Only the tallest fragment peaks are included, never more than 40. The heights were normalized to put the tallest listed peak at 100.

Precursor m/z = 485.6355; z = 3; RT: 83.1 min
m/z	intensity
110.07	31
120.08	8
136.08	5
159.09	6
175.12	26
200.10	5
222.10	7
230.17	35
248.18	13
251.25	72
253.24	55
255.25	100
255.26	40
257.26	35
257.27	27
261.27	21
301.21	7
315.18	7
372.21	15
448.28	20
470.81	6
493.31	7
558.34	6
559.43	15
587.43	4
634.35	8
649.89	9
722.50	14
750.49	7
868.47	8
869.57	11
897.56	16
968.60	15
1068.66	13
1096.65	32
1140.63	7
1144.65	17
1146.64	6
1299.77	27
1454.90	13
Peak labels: 175.12 [y1 +R], 558.34 [y5], 868.47 [y7 +YF], 587.43 [b1 +[+229.1629]-K[+229.1629]], 750.49 [b2 +Y], 897.56 [b3 +F], 968.60 [b4 +A], 1096.65 [b5 +Q], 559.43 [a1], 722.50 [a2], 869.57 [a3], 1068.66 [a5], 120.08 [immonium F], 136.08 [immonium Y], 230.17 [whole tag]
Top hit: [+229.1629]-K[+229.1629]YFAQALR
Probability: 99%
Mods: a TMT 6/10/11-plex tag on the N-terminus and a TMT 6/10/11-plex tag on K1
Chemical formula: C63[13C]8H113N15[15N]2O15
Calculated monoisotopic mass: 1453.8811 Da
Share of listed intensity explained: 28%
Cleavages seen: 6 of 7
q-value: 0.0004
Neutral mass: 1453.885 Da
Stretches of unproven order: A6-L7

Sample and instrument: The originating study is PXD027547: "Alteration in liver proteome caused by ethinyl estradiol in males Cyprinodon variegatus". The sample was taken from Cyprinodon variegatus. Sample details: run type: fraction series; material: liver; sex: male; TMT mix: 5 ethinyl estradiol 100 ng/L pools and 5 solvent control (DMSO) pools; time: 7 days exposure. Enzyme used for proteolysis: trypsin. What were the spectra measured on? LTQ Orbitrap Elite.